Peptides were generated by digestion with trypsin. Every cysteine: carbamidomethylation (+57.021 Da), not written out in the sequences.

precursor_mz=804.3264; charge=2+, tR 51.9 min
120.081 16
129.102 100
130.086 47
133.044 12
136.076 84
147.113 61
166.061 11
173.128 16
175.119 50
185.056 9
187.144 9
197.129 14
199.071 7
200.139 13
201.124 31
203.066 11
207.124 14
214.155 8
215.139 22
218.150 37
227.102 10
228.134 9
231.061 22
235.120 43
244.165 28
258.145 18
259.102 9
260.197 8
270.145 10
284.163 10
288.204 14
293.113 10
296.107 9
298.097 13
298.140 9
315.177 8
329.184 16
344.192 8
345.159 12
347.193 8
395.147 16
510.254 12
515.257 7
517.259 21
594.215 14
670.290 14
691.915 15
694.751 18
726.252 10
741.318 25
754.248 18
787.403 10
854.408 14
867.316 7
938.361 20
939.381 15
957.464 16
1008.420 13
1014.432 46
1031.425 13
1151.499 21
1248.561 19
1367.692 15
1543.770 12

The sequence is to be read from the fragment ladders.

Charge 2+ and m/z 804.3264 put the neutral mass of the precursor at 1606.638 Da.

Reading from the C-terminal end, the y series starts at water plus a proton (19.018):
y1 147.113: +128.095 = K
y2 218.150: +71.037 = A
y3 347.193: +129.043 = E
y4 510.254: +163.061 = Y
y5 670.290: +160.036 = C(+57.02)
y6 741.318: +71.028 = A
y7 854.408: +113.090 = L/I
y8 1014.432: +160.024 = C(+57.02)
y9 1151.499: +137.067 = H
y10 1248.561: +97.062 = P
Going from the last y ion to the whole peptide (MH+): 359.08 = an unassigned stretch

b series, read from the N-terminus, starting from a proton (1.007):
b2 231.061: +230.054 = tentatively D + D
b? 594.215: +363.154 = an unassigned stretch
b? 754.248: +160.033 = C(+57.02)
b? 867.316: +113.068 = L/I
b? 938.361: +71.045 = A

Joining the ladders at b 231.061 and y 1248.561: 129.03 = E

Putting the steps together: <230.054>EPHCLACYEAK. This is not a full sequence. I and L are not distinguished.

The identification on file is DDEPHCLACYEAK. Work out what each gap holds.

DD accounts for the 230.054 gap (calc. 230.054).
Peptide mass: 1606.639 Da (calculated).

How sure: 99%
Peak labels: 129.102 y1-H2O; 130.086 y1-NH3; 133.044 Imm-C(cam); 136.076 Imm-Y; 147.113 y1; 200.139 y2-H2O; 201.124 y2-NH3; 203.066 a2; 207.124 internal PH-CO; 218.150 y2; 227.102 internal EP; 231.061 b2; 235.120 internal PH; 293.113 internal YE; 298.097 internal HC; 329.184 y3-H2O; 345.159 internal CLA; 347.193 y3; 395.147 internal PHC; 510.254 y4; 594.215 b5; 670.290 y5; 726.252 a6; 741.318 y6; 754.248 b6; 854.408 y7; 867.316 b7; 938.361 b8; 1014.432 y8; 1151.499 y9; 1248.561 y10